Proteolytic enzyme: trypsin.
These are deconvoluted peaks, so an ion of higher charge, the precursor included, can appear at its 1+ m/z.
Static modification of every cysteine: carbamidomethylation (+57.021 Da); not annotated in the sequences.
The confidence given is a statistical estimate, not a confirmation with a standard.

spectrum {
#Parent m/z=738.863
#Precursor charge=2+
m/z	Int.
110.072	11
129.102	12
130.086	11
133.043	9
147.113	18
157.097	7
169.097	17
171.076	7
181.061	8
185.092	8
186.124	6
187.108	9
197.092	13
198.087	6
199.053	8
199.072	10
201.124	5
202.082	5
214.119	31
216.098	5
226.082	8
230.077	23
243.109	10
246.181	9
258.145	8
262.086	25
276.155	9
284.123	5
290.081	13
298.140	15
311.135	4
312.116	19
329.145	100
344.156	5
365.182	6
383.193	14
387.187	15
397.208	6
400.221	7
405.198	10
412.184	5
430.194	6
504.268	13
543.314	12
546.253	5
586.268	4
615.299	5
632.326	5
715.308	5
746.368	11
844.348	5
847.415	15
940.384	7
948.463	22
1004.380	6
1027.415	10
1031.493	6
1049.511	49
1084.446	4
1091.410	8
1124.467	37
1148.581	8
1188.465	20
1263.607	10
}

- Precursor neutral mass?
  Neutral mass = 2 × (m/z − 1.00728) = 1475.711 Da.

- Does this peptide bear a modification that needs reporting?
  None.

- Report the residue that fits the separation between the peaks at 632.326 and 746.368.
  Spacing 114.042 -> asparagine (N), residue mass 114.043.

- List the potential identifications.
  VNDVTTTNQVEEK
Confidence: 99%

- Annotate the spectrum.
  129.102: y1-H2O
130.086: y1-NH3
147.113: y1
186.124: a2
197.092: b2-NH3
198.087: internal TN-H2O
201.124: internal VT
202.082: internal ND-CO
214.119: b2
216.098: internal TN
230.077: internal ND
243.109: internal NQ
258.145: y2-H2O
276.155: y2
311.135: b3-H2O
312.116: b3-NH3
329.145: b3
344.156: internal TNQ
387.187: y3-H2O
405.198: y3
430.194: internal NDVT
504.268: y4
615.299: y5-NH3
632.326: y5
746.368: y6
847.415: y7
948.463: y8
1031.493: y9-H2O
1049.511: y9
1148.581: y10
1263.607: y11

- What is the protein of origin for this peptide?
  SFRICE_009896 (SFRICE_009896, A0A2H1WXX7, Spodoptera frugiperda), residues 567 to 579; it is shared, with other genes numbering 1.

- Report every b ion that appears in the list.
  b2 and b3.